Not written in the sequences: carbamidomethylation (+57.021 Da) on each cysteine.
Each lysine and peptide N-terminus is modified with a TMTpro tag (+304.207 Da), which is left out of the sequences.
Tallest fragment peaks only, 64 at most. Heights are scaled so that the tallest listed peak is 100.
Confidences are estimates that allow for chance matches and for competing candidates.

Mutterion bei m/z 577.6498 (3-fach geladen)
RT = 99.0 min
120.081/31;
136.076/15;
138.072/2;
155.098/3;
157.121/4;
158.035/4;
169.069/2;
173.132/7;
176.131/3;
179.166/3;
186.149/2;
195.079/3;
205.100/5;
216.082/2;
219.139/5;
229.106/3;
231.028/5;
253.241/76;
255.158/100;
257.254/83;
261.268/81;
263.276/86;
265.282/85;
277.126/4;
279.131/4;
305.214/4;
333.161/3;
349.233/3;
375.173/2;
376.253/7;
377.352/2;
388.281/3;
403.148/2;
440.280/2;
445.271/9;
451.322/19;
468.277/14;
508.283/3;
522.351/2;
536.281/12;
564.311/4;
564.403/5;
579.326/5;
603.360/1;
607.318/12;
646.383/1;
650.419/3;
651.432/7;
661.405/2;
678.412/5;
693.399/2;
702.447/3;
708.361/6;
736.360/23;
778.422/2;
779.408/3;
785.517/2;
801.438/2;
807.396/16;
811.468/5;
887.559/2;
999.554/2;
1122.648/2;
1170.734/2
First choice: ACAEALCSLK, 0.90
Mass error: -4.4 ppm
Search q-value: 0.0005
Organism: Cricetulus griseus
Order taken from the database: none
Annotation: 451.322 (y1+), 564.403 (y2+), 651.432 (y3+), 811.468 (y4+), 376.253 (b1+), 536.281 (b2+), 607.318 (b3+), 736.360 (b4+), 807.396 (b5+), 508.283 (a2+), 579.326 (a3+), 708.361 (a4+), 779.408 (a5+), 305.214 (cleaved tag)

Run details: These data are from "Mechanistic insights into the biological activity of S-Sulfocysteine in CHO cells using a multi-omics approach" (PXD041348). The sample under study is from Cricetulus griseus. Sample conditions: run type: fraction series; strain: CHO-K1 GS; material: cells; extract: tryptic peptides, high pH reversed-phase fraction; fraction: fraction 3. Proteins were cut into peptides with trypsin. Instrument of acquisition: timsTOF Pro.